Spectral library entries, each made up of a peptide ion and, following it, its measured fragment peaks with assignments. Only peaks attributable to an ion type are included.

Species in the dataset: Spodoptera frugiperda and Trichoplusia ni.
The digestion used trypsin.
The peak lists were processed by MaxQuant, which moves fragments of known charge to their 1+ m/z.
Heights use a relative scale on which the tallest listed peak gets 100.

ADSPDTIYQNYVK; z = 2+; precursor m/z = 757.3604
129.102 6 y1-H2O+
130.086 3 y1-NH3+
136.076 7 imm. Y
147.112 15 y1+
187.071 8 b2+
246.183 8 y2+
296.125 6 int PDT-H2O
300.119 5 int DSP
314.134 9 int PDT
401.168 8 int SPDT
406.173 6 int YQN
523.286 5 y4+
651.345 18 y5+
664.328 5 y11++
814.407 100 y6+
927.494 34 y7+
1028.550 86 y8+
1143.563 23 y9+
1240.623 53 y10+
Confidence: confident, 99%

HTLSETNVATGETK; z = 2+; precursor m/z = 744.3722
129.102 13 y1-H2O+
147.113 14 y1+
211.118 17 a2+
239.114 83 b2+
248.160 36 y2+
288.119 9 int TGE
434.225 25 y4+
439.230 5 b4+
535.272 33 y5+
606.314 38 y6+
783.364 17 b7+
819.410 10 y8+
864.421 5 b8-H2O+
882.430 19 b8+
920.465 20 y9+
1049.519 6 y10+
1136.551 41 y11+
1222.569 9 b12-H2O+
1240.582 6 b12+
1249.630 100 y12+
1350.668 57 y13+
1487.734 97 precursor+
Confidence: confident, 99%